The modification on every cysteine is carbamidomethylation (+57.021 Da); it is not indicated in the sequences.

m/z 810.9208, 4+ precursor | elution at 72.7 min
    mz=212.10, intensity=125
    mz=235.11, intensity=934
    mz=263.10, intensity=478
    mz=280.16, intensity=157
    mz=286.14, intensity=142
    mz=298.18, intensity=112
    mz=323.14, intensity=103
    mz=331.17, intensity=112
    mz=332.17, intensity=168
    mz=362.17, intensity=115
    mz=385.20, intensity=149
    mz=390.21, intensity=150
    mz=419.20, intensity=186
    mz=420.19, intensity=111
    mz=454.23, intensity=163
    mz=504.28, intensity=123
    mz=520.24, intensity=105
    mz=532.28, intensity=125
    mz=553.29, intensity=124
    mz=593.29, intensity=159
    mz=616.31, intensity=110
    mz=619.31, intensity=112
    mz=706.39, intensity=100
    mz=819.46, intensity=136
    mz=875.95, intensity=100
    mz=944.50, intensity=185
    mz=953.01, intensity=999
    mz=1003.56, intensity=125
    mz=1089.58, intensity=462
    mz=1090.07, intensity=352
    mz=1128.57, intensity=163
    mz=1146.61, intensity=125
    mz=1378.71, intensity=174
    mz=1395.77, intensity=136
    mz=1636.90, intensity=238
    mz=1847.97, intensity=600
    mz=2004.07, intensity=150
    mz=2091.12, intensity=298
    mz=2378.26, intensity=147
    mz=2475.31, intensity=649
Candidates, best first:
1. DFVGLSFPSISSVGPNGAIIHYRPLPETNR | 99%
Modified residues: none; Molecular formula: C147H226N40O43; Intensity explained: 72%; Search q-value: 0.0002; Precursor neutral mass: 3239.654 Da
Marked peaks: y3 390.21, y5 616.31, y11 1395.77, y14 1636.90, y15++ 875.95, y16 1847.97, y17++ 953.01, y18 2004.07, y19 2091.12, y20++ 1089.58, y22 2378.26, y23 2475.31, b2 263.10, b3 362.17, b4 419.20, b5 532.28, b6 619.31, y9-NH3 1128.57, y11-NH3 1378.71, y17-NH3++ 944.50, a2 235.11, PN internal 212.10

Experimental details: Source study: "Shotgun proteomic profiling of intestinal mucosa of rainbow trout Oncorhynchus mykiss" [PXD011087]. The origin of the sample is Oncorhynchus mykiss. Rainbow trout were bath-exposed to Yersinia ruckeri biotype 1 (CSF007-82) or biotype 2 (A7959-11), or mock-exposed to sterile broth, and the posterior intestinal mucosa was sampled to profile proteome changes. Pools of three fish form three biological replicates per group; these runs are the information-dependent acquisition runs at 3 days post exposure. Enzyme: trypsin. The mass spectrometer used for acquisition was TripleTOF 5600.